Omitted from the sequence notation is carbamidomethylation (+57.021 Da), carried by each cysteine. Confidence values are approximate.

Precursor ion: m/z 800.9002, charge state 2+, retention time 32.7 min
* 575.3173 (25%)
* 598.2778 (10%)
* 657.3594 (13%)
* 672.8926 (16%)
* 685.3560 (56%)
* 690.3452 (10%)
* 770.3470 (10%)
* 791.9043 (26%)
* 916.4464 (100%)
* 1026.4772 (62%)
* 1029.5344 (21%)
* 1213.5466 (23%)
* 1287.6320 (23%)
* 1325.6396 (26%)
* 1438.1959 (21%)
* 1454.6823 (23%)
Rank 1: KGQEEIPEDWLEK (0.99)
Modified residues: none
Formula: C71H109N17O25
Calculated mass: 1599.7781 Da
Backbone bonds with an ion: 7 of 12
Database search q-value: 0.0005
Neutral mass: 1599.786 Da
Residues the ladder does not order: K1-Q3, P7-E8, W10-L11
Labelled peaks:
575.3173  y4
690.3452  y5 +D
916.4464  y7 +PE
1029.5344  y8 +I
1287.6320  y10 +EE
685.3560  b6
1026.4772  b9 +PED
1325.6396  b11 +WL
1454.6823  b12 +E
598.2778  b10-NH3++
657.3594  a6
791.9043  precursor-H2O++

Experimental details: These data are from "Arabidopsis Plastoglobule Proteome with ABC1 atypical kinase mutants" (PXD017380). Sample: Arabidopsis thaliana. Conditions of this sample: strain: Col-0; time: 2.5 weeks growth; medium: soil, 16 hour photoperiod. For digestion, trypsin was used. The instrument was Q Exactive.